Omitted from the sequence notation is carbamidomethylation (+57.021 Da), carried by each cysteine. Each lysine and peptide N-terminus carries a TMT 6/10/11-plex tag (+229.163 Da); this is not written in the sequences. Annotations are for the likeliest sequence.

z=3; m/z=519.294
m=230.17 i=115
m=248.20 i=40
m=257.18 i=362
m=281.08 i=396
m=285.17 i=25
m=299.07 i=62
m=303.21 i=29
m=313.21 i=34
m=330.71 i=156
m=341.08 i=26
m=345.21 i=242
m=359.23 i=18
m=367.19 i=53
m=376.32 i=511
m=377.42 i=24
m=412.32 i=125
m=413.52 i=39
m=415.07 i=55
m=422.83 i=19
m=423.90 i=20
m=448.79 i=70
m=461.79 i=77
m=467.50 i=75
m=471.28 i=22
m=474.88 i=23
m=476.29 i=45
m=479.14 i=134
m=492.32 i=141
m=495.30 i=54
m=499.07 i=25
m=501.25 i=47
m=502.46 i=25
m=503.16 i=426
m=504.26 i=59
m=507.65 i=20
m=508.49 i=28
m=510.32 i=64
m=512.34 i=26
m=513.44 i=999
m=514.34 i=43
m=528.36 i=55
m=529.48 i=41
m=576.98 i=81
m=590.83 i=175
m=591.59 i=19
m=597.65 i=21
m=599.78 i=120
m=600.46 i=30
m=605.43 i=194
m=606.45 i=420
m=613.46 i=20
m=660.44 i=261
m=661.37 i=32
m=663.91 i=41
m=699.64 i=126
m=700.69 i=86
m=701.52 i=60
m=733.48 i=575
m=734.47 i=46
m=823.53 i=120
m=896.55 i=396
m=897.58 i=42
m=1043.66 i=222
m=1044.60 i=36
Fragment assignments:
257.18 → y2++
330.71 → y3++
345.21 → b1
376.32 → y1
377.42 → y1 isotope
412.32 → y4++
448.79 → b5++
476.29 → y5++
492.32 → b2
513.44 → y2
514.34 → y2 isotope
590.83 → b7++
605.43 → b3
606.45 → y7++
660.44 → y3
661.37 → y3 isotope
733.48 → b4
734.47 → b4 isotope
823.53 → y4
896.55 → b5
897.58 → b5 isotope
1043.66 → b6
1044.60 → b6 isotope
Top hit: N[+0.9840]FIQYFHK 99%
Mods: deamidation on N1; Elemental formula: C70[13C]8H112N14[15N]2O17; Calculated monoisotopic mass: 1554.8600 Da; Matched intensity: 66%; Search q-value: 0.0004; Protein match: Eukaryotic translation initiation factor 3 subunit L (EIF3L, Q9Y262); Position in protein: 54-61; Taxon: Homo sapiens; Order not fixed by the main ion series: none

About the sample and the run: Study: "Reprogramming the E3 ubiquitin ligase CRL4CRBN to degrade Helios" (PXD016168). The biological material was derived from Homo sapiens. Sample conditions: run type: fraction series; strain: Jurkat; material: cells; health: T-cell acute lymphoblastic leukemia cell line; time: 4 hours; tmt channels: vehicle (DMSO) x3, ALV1 1 µM, ALV2 1 µM; fraction: 12. Protein digestion was performed with trypsin. Fragmentation was carried out by CID, with Orbitrap Fusion Lumos as the instrument. Expect fragment mass errors of up to 0.5 m/z.